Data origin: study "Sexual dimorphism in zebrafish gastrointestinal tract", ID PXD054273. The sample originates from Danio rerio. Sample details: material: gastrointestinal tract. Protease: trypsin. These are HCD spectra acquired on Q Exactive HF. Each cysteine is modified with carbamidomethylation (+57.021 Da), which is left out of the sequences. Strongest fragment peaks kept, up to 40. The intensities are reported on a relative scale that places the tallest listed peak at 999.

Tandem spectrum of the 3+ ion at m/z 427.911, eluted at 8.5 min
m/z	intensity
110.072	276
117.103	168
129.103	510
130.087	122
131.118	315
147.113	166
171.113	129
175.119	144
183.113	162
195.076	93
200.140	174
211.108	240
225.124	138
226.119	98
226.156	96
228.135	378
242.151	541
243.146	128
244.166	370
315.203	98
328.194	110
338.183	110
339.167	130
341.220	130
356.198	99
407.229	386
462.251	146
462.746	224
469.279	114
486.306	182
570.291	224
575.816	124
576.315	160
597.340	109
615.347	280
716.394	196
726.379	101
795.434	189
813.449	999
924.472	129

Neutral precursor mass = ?
1280.711 Da, which is the difference m/z − 1.00728 multiplied by 3.

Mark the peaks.
147.11: y1+, 244.17: y2+, 486.31: y4+, 615.35: y5+, 716.39: y6+, 813.45: y7+, 407.23: y7++, 242.15: b2+, 341.22: b3+, 469.28: b4+, 129.10: y1-H2O+, 130.09: y1-NH3+, 226.16: y2-H2O+, 597.34: y5-H2O+, 795.43: y7-H2O+, 462.25: y8-H2O++, 462.75: y8-NH3++, 575.82: y10-H2O++, 225.12: b2-NH3+, 200.14: int(QV-CO), 226.12: int(QP), 228.14: int(QV), 243.15: int(NK), 570.29: int(PTENK), 576.32: y10-H2O++ isotope

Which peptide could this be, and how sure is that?
IQVQPTENKPK 99%

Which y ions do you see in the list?
y1, y2, y4, y5, y6 and y7.

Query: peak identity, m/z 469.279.
m/z 469.279 is labelled b4+, which refers to the first 4 residues (IQVQ), charge 1+.